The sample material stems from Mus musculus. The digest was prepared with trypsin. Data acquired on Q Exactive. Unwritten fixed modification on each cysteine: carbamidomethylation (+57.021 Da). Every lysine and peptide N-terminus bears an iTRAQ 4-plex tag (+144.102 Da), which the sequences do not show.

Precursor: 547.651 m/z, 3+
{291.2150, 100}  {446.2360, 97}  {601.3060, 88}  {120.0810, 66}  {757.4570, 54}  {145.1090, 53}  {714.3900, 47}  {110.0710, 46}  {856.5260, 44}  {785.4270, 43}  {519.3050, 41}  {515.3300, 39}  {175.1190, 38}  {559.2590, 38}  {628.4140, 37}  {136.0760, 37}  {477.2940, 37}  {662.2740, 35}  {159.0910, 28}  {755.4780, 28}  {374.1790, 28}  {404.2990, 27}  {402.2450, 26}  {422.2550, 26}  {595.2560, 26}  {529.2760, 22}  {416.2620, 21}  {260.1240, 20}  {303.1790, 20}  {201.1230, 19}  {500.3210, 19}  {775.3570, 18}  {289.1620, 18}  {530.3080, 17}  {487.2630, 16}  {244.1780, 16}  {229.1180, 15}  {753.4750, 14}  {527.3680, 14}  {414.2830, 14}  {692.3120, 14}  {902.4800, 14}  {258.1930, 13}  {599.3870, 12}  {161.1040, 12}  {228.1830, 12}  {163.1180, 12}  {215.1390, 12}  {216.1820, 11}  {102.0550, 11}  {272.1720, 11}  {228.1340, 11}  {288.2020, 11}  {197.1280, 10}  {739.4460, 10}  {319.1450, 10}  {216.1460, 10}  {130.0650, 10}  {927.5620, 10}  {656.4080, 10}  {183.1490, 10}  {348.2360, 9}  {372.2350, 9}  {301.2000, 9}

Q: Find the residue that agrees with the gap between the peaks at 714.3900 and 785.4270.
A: Here the gap is 71.0370, a match for alanine (A) with its residue mass of 71.0371.

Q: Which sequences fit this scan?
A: NDLNLAVELLNLR (confidence 99%)

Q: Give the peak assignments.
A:
| m/z | ion |
|---|---|
| 601.3060 | b4 |
| 757.4570 | y6 |
| 145.1090 | tag ion |
| 714.3900 | b5 |
| 856.5260 | y7 |
| 785.4270 | b6 |
| 515.3300 | y4 |
| 175.1190 | y1 |
| 628.4140 | y5 |
| 374.1790 | b2 |
| 402.2450 | y3 |
| 487.2630 | b3 |
| 102.0550 | imm E |
| 288.2020 | y2 |
| 739.4460 | y6-H2O |
| 927.5620 | y8 |

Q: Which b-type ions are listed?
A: b2, b3, b4, b5 and b6.

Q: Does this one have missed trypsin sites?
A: None present.